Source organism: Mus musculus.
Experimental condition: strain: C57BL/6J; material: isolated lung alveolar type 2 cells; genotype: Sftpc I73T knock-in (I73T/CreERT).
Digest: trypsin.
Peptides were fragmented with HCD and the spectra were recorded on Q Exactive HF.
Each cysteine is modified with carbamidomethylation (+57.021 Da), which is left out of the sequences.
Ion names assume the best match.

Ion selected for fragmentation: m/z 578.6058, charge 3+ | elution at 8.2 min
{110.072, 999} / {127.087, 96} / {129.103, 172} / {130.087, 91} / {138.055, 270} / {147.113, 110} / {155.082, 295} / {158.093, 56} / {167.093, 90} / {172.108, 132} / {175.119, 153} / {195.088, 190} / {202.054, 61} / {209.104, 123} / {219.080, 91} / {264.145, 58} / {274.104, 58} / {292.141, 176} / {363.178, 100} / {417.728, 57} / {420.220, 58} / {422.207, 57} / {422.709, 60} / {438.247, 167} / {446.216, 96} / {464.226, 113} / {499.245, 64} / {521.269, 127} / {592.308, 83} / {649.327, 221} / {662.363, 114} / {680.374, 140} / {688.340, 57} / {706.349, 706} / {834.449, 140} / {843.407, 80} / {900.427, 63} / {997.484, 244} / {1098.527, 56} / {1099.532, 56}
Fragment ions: 110.072 (immonium H); 127.087 (internal-PG-CO); 155.082 (internal-PG); 158.093 (y1-NH3); 167.093 (internal-GH-CO); 175.119 (y1); 195.088 (internal-GH); 209.104 (internal-HA); 274.104 (b3); 292.141 (internal-PGH); 363.178 (internal-PGHA); 420.220 (y4); 422.207 (y9(2+)); 422.709 (y9(2+) 13C); 464.226 (internal-PGHAT); 499.245 (y11(2+)); 521.269 (y5); 592.308 (y6); 649.327 (y7); 688.340 (y8-H2O); 706.349 (y8); 843.407 (y9); 900.427 (y10); 997.484 (y11); 1098.527 (y12); 1099.532 (y12 13C)
Likeliest peptide: GDTPGHATPGHGGATSSAR (0.99)
Molecular formula: C69H108N26O27
Intensity explained: 72%
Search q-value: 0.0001
From protein: Splicing factor 3B subunit 1 (Sf3b1, Q99NB9)
Protein's organism: Mus musculus
Measured neutral mass: 1732.796 Da
Order not shown by the fragments: G1-T3, P4-A7, S16-A18